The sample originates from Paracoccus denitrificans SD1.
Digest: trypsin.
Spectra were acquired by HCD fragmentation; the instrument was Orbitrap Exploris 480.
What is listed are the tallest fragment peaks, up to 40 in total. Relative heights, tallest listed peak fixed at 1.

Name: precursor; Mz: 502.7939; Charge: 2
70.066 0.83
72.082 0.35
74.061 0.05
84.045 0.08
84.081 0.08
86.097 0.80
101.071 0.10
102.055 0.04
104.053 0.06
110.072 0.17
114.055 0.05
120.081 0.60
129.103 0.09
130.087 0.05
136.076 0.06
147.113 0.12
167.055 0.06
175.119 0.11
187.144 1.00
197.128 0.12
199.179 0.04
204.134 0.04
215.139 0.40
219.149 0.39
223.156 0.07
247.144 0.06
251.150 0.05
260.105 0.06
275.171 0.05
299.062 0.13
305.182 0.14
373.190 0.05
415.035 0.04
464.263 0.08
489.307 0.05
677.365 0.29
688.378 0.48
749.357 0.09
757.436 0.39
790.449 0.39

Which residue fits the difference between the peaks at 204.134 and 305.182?
Here the gap is 101.048, a match for threonine (T) with its residue mass of 101.048.

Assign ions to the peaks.
- 74.061: a1
- 84.081: immonium K-17
- 86.097: immonium L/I
- 104.053: immonium M
- 129.103: y1-18
- 130.087: y1-17
- 147.113: y1
- 187.144: a2
- 197.128: b2-18
- 204.134: y2
- 215.139: b2
- 260.105: internal GMA
- 305.182: y3
- 373.190: internal LGMA
- 489.307: y5
- 677.365: y7
- 790.449: y8

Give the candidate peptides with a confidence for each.
#1 TLLGMALTGK - very high, 99%

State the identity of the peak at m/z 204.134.
The signal at m/z 204.134 is annotated y2: the last 2 residues (GK), charge 1+.

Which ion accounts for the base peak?
mz=187.144; ion=a2; description=the first 2 residues (TL), charge 1+, minus CO

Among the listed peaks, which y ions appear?
y1, y2, y3, y5, y7 and y8.

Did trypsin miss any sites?
None were missed.